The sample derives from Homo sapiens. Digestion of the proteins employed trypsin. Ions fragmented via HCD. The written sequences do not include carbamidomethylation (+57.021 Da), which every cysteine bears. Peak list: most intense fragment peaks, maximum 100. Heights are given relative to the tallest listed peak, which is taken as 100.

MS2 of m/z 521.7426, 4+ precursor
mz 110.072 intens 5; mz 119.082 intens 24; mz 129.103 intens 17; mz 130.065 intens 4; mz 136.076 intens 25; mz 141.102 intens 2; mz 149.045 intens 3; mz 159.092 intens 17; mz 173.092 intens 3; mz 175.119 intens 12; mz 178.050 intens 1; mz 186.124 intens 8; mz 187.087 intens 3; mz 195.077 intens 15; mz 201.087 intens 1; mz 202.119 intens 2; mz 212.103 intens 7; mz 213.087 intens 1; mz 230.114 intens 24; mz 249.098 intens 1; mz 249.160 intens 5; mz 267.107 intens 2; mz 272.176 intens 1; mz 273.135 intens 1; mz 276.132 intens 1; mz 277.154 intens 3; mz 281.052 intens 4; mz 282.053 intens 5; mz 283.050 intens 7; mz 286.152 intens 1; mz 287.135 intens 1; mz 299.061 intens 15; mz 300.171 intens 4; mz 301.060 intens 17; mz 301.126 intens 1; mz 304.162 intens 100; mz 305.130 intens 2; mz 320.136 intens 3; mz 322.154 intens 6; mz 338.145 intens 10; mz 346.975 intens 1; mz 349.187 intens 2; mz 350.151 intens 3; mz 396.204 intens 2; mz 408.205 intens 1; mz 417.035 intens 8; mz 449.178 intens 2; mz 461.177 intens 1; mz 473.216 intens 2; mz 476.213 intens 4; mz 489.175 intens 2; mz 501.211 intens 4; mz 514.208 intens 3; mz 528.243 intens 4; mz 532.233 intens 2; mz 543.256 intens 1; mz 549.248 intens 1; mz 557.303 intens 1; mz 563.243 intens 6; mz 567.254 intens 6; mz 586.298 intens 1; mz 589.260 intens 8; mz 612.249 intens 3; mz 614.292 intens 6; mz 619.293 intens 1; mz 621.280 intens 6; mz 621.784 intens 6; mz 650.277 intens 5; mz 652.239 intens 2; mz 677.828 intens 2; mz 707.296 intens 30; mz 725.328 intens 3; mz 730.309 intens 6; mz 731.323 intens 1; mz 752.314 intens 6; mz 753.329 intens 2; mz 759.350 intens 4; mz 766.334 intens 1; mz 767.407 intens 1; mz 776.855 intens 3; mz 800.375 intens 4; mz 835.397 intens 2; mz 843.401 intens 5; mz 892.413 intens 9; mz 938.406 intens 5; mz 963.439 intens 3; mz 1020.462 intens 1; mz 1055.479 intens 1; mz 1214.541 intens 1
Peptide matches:
1. TQAEHYLWYGKGSSGDER	99%
Modified residues: none
Elemental formula: C91H130N26O31
Explained intensity: 64%
Bonds covered: 13 of 17
From protein: Advillin (AVIL, O75366)
Residues: 547-564
Organism: Homo sapiens
Observed mass: 2082.941 Da
Marked peaks:
110.072: imm(H)
136.076: imm(Y)
159.092: imm(W)
173.092: int(AE-CO)
175.119: y(1)
186.124: int(GK)
201.087: int(AE)
202.119: a(2)
212.103: b(2)-H2O
213.087: b(2)-NH3
230.114: b(2)
249.098: int(EH-H2O)
249.160: int(YL-CO)
267.107: int(EH)
272.176: int(LW-CO)
277.154: int(YL)
286.152: y(2)-H2O
287.135: y(2)-NH3
300.171: int(LW)
304.162: y(2)
320.136: int(AEH-H2O)
322.154: int(WY-CO)
338.145: int(AEH)
349.187: int(YGK)
350.151: int(WY)
476.213: y(4)
501.211: int(AEHY)
528.243: y(10) 2+
543.256: int(EHYL)
549.248: b(5)-H2O
563.243: y(5)
567.254: b(5)
621.280: y(11) 2+
621.784: y(11) 2+ isotope
650.277: y(6)
677.828: y(12) 2+
707.296: y(7)
730.309: b(6)
759.350: y(13) 2+
835.397: y(8)
843.401: b(7)
892.413: y(9)
1055.479: y(10)